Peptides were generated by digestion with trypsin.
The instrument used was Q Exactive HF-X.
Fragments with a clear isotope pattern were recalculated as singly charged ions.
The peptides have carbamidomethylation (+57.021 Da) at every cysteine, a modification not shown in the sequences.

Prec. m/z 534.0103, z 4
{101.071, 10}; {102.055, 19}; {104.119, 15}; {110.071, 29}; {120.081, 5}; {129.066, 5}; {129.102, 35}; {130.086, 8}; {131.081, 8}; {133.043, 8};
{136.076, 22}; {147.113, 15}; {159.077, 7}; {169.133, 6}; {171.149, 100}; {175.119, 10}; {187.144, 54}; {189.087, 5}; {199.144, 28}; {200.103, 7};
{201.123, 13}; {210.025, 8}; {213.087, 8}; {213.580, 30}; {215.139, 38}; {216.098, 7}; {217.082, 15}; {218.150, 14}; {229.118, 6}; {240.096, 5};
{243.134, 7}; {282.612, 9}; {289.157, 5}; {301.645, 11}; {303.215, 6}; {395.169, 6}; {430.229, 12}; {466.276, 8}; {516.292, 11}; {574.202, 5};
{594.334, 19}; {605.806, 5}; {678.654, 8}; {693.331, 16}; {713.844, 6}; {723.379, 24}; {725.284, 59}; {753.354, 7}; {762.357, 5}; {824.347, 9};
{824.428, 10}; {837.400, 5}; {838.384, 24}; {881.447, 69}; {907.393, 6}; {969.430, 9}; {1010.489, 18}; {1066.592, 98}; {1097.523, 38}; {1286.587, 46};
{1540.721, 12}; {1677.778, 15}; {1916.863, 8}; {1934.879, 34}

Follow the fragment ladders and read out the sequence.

For precursor m/z 534.0103 and charge 4+: neutral mass 2132.012 Da.

y-ion series, C-terminus onward, starting at 19.018 (water plus a proton):
y1 147.113: +128.095 = K
y2 303.215: +156.102 = R
y3 466.276: +163.061 = Y
y4 594.334: +128.058 = Q
y5 723.379: +129.045 = E
y6 824.428: +101.049 = T
y7 881.447: +57.019 = G
y8 1010.489: +129.042 = E
y9 1097.523: +87.034 = S
y(n) 1540.721: +443.198 = unidentified residues
y(n) 1677.778: +137.057 = H
y(n) 1934.879: +257.101 = perhaps A + W, or C(+57.02) + P, or E + Q (order unknown)
Difference between MH+ and the last y ion: 198.14 = perhaps V + V

These steps get as far as [198.14][257.101]H[443.198]SEGTEQYRK, leaving the gaps open.

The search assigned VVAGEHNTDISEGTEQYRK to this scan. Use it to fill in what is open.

The gap of 198.14 is VV, calculated 198.137.
The gap of 257.101 is AGE, calculated 257.101.
The gap of 443.198 is NTDI, calculated 443.202.
Total: 2132.013 Da calculated, 2132.012 Da from the precursor.

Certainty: 0.99
Assigned peaks:
147.113	y1
303.215	y2
466.276	y3
594.334	y4
723.379	y5
824.428	y6
881.447	y7
1010.489	y8
1097.523	y9
605.806	y10(2+)
713.844	y12(2+)
1540.721	y13
1677.778	y14
1934.879	y17
678.654	y18(3+)
199.144	b2
129.102	y1-18
130.086	y1-17
289.157	y4-17(2+)
762.357	y13-17(2+)
1916.863	y17-18
907.393	b17-17(2+)
171.149	a2
129.066	internal AG
131.081	internal GT-28
159.077	internal GT
189.087	internal TD-28
201.123	internal IS
216.098	internal NT
217.082	internal TD
229.118	internal DI
395.169	internal AGEH
101.071	immonium Q
102.055	immonium E
110.071	immonium H
136.076	immonium Y